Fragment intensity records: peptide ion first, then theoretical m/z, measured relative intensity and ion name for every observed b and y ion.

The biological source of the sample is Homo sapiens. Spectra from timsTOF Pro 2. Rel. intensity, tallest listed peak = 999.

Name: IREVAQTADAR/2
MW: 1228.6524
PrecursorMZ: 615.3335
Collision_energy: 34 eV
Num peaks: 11
246.16 505 y2
399.24 120 b3
569.34 759 b5
661.33 650 y6
697.40 999 b6
732.36 120 y7
798.45 433 b7
831.43 265 y8
960.47 638 y9
984.51 782 b9
1055.55 349 b10

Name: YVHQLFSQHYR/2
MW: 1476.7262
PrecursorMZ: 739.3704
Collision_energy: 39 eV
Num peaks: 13
338.18 506 y2
400.20 356 b3
475.24 219 y3
528.26 349 b4
603.30 75 y4
641.34 246 b5
690.33 383 y5
788.41 68 b6
837.40 212 y6
950.48 999 y7
1078.54 397 y8
1215.60 178 y9
1303.62 75 b10

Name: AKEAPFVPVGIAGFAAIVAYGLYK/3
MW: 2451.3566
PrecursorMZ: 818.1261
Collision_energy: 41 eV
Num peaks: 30
310.18 234 y2
329.18 810 b3
372.21 702 b7++
407.23 486 y7++
423.26 549 y3
480.28 567 y4
498.78 801 b10++
499.29 225 y9++
590.84 999 b12++
619.35 441 b13++
643.34 603 y5
644.34 360 b6
672.37 180 y13++
714.38 288 y6
728.40 828 b15++
728.91 225 y14++
743.41 189 b7
763.92 549 b16++
813.45 441 y7
855.48 180 y17++
926.53 189 y8
939.53 225 b9
996.55 342 b10
997.57 261 y9
1068.61 333 y10
1109.64 558 b11
1215.68 108 y11
1237.69 306 b13
1272.70 279 y12
1343.74 99 y13

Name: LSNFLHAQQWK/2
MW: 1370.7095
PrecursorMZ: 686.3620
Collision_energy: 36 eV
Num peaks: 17
315.17 143 b3
333.19 999 y2
461.25 311 y3
462.23 882 b4
575.32 791 b5
589.31 765 y4
660.35 947 y5
712.38 532 b6
783.41 610 b7
797.41 545 y6
910.49 571 y7
911.47 311 b8
1039.53 272 b9
1057.56 480 y8
1171.60 311 y9
1225.61 623 b10
1258.63 285 y10

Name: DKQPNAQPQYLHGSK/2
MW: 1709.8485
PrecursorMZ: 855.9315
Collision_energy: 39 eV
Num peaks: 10
372.19 118 b3
428.23 838 y4
469.24 644 b4
541.31 290 y5
654.32 290 b6
782.38 354 b7
929.48 709 y8
1057.54 387 y9
1128.58 999 y10
1339.68 483 y12

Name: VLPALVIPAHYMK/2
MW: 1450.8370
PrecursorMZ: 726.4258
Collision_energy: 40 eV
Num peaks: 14
278.15 829 y2
310.21 71 b3
381.25 999 b4
441.22 312 y3
494.33 298 b5
578.28 71 y4
593.40 581 b6
706.49 666 b7
746.37 935 y6
859.45 460 y7
958.52 376 y8
1071.60 78 y9
1142.64 163 y10
1239.69 411 y11

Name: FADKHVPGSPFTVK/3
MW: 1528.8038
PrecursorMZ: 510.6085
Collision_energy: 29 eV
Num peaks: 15
246.18 765 y2
296.18 999 y5++
347.23 638 y3
368.21 244 y7++
416.73 521 y8++
462.23 988 b4
494.30 584 y4
518.76 266 b10++
591.35 659 y5
599.29 213 b5
678.38 128 y6
698.36 500 b6
735.40 276 y7
832.46 786 y8
931.52 510 y9

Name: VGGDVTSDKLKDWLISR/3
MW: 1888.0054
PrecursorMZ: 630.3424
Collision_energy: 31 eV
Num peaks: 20
329.15 460 b4
375.24 470 y3
428.21 240 b5
488.32 330 y4
579.85 210 y9++
608.31 120 b12++
637.37 440 y10++
674.40 629 y5
680.88 380 y11++
731.41 999 y12++
780.94 689 y13++
789.43 539 y6
838.45 230 y14++
866.97 350 y15++
895.48 470 y16++
917.52 659 y7
1030.60 360 y8
1158.70 280 y9
1273.73 340 y10
1360.76 380 y11

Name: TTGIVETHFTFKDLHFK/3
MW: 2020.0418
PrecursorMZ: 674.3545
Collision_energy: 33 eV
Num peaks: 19
260.12 101 b3
294.18 440 y2
431.24 330 y3
467.76 935 y7++
472.28 999 b5
544.27 339 b10++
544.32 92 y4
660.35 678 y10++
702.37 128 b7
710.87 339 y11++
775.39 632 y12++
787.45 238 y6
824.93 614 y13++
881.47 532 y14++
909.98 522 y15++
934.51 367 y7
1182.63 440 y9
1319.69 202 y10
1420.74 431 y11